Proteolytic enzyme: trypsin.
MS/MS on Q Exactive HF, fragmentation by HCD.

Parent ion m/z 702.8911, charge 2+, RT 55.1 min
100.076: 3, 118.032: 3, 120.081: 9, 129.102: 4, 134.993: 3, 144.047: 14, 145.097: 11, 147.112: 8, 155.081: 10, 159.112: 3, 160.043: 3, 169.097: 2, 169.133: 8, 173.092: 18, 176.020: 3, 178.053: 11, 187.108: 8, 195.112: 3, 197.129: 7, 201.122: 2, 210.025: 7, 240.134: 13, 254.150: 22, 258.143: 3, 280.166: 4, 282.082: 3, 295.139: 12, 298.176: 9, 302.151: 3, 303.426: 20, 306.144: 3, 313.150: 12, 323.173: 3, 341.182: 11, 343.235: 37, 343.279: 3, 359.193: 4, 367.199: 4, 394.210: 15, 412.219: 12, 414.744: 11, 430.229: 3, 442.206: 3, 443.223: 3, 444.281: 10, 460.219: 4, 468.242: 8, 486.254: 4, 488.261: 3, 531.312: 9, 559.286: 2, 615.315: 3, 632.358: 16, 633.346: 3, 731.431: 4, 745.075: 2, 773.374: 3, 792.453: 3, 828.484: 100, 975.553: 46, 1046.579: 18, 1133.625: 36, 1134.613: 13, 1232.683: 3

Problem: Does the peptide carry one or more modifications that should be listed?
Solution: None to report.

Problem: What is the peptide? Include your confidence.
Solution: ATVSAFPVTSTPVK (99%)

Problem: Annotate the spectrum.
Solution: y1 147.112; y3 343.235; y4 444.281; y5 531.312; y6 632.358; y7 731.431; y8 828.484; y8^2 414.744; y9 975.553; y10 1046.579; y11 1133.625; y12 1232.683; b2 173.092; b4 359.193; b5 430.229; y1-H2O 129.102; b2-H2O 155.081; b3-H2O 254.150; b4-H2O 341.182; b5-H2O 412.219; b6-H2O 559.286; a2 145.097; internal-VS-CO 159.112; internal-VS-H2O 169.097; internal-PV-CO 169.133; internal-VS 187.108; internal-PV 197.129; internal-TV 201.122; internal-VSA-H2O 240.134; internal-VSA 258.143; internal-PVT-H2O 280.166; internal-PVT 298.176; internal-SAF 306.144; internal-PVTST 486.254; F immonium 120.081

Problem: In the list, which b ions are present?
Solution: b2, b4 and b5.

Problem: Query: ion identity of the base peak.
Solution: What appears at m/z 828.484 is y8, namely the last 8 residues (PVTSTPVK), charge 1+.

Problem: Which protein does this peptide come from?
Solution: Msl-2, isoform A (Dvir\msl-2, B4LSG7), residues 486 to 499; the same sequence is also encoded elsewhere (other genes: 1).

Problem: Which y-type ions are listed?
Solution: y1, y3, y4, y5, y6, y7, y8, y9, y10, y11 and y12.